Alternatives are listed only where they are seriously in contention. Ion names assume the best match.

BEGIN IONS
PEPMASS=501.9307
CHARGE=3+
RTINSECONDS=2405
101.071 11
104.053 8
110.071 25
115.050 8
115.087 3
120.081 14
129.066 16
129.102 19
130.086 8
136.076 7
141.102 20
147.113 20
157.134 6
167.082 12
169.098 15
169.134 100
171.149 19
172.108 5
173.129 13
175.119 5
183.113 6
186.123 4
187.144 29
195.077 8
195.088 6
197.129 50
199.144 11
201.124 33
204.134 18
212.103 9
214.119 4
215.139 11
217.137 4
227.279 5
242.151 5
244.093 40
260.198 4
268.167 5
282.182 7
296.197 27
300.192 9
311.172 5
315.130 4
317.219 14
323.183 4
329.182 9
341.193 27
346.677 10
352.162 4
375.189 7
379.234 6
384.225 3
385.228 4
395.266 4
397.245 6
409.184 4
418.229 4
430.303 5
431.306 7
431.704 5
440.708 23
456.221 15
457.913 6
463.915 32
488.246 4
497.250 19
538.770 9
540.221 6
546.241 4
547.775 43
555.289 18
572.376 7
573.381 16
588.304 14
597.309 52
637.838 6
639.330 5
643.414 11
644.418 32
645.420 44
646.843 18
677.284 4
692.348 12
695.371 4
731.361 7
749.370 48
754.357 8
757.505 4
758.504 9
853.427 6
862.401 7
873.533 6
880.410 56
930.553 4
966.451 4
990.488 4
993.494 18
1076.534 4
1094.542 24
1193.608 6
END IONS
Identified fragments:
m/z 104.053: immonium M
m/z 110.071: immonium H
m/z 115.050: b(1)
m/z 129.102: y(1)-H2O
m/z 130.086: y(1)-NH3
m/z 147.113: y(1)
m/z 169.134: int PV-CO
m/z 171.149: int VV-CO
m/z 173.129: int VT-CO
m/z 183.113: int VT-H2O
m/z 186.123: y(2)-H2O
m/z 187.144: int TI-CO
m/z 195.088: int GH
m/z 197.129: int PV
m/z 199.144: int VV
m/z 201.124: int VT
m/z 204.134: y(2)
m/z 212.103: b(2)
m/z 215.139: int TI
m/z 282.182: int VVT-H2O
m/z 296.197: int PVV
m/z 300.192: int VVT
m/z 311.172: b(3)
m/z 323.183: y(3)-H2O
m/z 341.193: y(3)
m/z 346.677: y(6)^2+
m/z 352.162: int HVD
m/z 375.189: y(7)^2+
m/z 397.245: int PVVT
m/z 409.184: int GHVD
m/z 431.704: y(8)-H2O^2+
m/z 440.708: y(8)^2+
m/z 456.221: y(4)
m/z 463.915: y(13)^3+
m/z 488.246: y(9)-H2O^2+
m/z 497.250: y(9)^2+
m/z 538.770: y(10)-H2O^2+
m/z 547.775: y(10)^2+
m/z 555.289: y(5)
m/z 588.304: y(11)-H2O^2+
m/z 597.309: y(11)^2+
m/z 637.838: y(12)-H2O^2+
m/z 646.843: y(12)^2+
m/z 692.348: y(6)
m/z 695.371: y(13)^2+
m/z 731.361: y(7)-H2O
m/z 749.370: y(7)
m/z 862.401: y(8)-H2O
m/z 880.410: y(8)
m/z 993.494: y(9)
m/z 1076.534: y(10)-H2O
m/z 1094.542: y(10)
m/z 1193.608: y(11)
Matches:
  [Carbamyl]-APVVTIMGHVDHGK (0.80)
  another sequence or form (0.20)
Observed mass: 1502.770 Da

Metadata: Enzyme used for proteolysis: trypsin. The fragmentation method was HCD.